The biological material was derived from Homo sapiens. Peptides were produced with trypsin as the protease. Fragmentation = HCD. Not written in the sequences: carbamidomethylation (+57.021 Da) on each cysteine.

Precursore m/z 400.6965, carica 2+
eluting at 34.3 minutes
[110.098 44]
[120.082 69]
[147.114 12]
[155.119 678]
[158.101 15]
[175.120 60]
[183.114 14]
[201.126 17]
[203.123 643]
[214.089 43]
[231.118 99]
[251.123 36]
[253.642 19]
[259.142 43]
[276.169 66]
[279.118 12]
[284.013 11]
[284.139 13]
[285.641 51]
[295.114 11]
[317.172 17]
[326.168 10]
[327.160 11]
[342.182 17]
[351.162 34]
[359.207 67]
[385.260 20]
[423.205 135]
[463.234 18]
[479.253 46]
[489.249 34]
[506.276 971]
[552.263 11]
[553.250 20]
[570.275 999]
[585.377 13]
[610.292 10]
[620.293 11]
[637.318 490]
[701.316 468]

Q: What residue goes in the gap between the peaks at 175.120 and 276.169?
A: The peaks are 101.049 apart, matching threonine (T) with residue mass 101.048.

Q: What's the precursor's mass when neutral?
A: Take the m/z, subtract 1.00728, multiply what remains by 2, and you get 799.378 Da.

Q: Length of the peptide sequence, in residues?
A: 6 residues.

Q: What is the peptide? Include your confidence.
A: VMFM(ox)TR (99%)

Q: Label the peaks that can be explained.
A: 175.120 y1, 276.169 y2, 423.205 y3, 570.275 y4, 285.641 y4(2+), 701.316 y5, 351.162 y5(2+), 231.118 b2, 259.142 y2-NH3, 359.207 y3-CH4SO, 506.276 y4-CH4SO, 552.263 y4-H2O, 553.250 y4-NH3, 253.642 y4-CH4SO(2+), 637.318 y5-CH4SO, 203.123 a2, 251.123 int. MF-CO, 279.118 int. MF, 295.114 int. FM(ox), 120.082 imm. F

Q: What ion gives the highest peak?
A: m/z 570.275 is assigned as y4, that is, the last 4 residues (FMTR), charge 1+.

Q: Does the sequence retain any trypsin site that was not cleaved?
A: Count: 0.